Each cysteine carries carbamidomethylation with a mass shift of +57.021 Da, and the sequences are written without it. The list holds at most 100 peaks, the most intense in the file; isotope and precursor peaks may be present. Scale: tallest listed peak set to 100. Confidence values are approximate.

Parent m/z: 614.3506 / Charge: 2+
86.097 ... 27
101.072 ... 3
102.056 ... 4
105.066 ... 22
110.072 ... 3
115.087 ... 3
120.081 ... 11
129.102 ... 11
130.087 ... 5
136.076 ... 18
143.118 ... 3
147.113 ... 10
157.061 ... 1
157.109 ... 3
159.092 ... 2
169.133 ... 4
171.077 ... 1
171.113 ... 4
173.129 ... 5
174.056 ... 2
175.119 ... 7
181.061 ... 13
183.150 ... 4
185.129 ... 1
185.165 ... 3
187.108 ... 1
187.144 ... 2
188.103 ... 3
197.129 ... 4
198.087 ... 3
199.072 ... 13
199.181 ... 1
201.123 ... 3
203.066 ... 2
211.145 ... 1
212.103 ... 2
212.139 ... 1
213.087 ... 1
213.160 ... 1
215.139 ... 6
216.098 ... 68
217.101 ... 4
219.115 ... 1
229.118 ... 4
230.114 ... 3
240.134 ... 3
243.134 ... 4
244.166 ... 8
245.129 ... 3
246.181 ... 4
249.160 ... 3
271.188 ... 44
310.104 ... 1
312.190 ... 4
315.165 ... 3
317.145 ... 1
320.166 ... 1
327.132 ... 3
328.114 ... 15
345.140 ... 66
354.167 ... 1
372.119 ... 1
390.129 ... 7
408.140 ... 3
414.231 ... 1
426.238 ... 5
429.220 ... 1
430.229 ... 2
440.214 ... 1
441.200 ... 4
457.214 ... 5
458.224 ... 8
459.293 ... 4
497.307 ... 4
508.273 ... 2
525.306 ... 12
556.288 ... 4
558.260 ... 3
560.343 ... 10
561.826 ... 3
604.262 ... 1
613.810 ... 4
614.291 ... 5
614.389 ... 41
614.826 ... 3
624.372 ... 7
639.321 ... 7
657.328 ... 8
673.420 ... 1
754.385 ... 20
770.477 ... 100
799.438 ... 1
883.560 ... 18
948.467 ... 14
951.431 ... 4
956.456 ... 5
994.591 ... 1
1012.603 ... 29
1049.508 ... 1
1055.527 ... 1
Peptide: SQELPITNVVK
Certainty: 0.99
Modified residues: none; Calculated monoisotopic mass: 1226.6871 Da; Precursor error: -0.3 ppm; Share of listed intensity explained: 58%; Bonds covered: 8 of 10; Precursor neutral mass: 1226.687 Da
Fragment assignments:
  147.11 y1
  246.18 y2
  459.29 y4
  560.34 y5
  673.42 y6
  770.48 y7
  883.56 y8
  1012.60 y9
  216.10 b2
  345.14 b3
  458.22 b4
  129.10 y1-18
  130.09 y1-17
  994.59 y9-18
  561.83 y10-18^2+
  198.09 b2-18
  199.07 b2-17
  327.13 b3-18
  328.11 b3-17
  440.21 b4-18
  441.20 b4-17
  188.10 a2
  317.15 a3
  430.23 a4
  183.15 int. LP-28
  187.14 int. IT-28
  197.13 int. IT-18
  211.15 int. LP
  215.14 int. IT
  243.13 int. EL
  312.19 int. PIT
  315.17 int. TNV
  426.24 int. PITN
  525.31 int. PITNV
  624.37 int. PITNVV
  86.10 imm L/I
  101.07 imm Q
  102.06 imm E
  217.10 b2 13C

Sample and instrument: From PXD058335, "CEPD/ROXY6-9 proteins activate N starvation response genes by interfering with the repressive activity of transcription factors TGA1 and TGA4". Species of origin: Arabidopsis thaliana. Sample details: strain: Col-0; material: root; treatment: biotin 150 µM, 1 h; extract: streptavidin pull-down of biotinylated proteins. Protease: trypsin. The mass spectrometer was Q Exactive HF. Processing: isotope clusters collapsed and converted to charge 1; other peaks left as measured.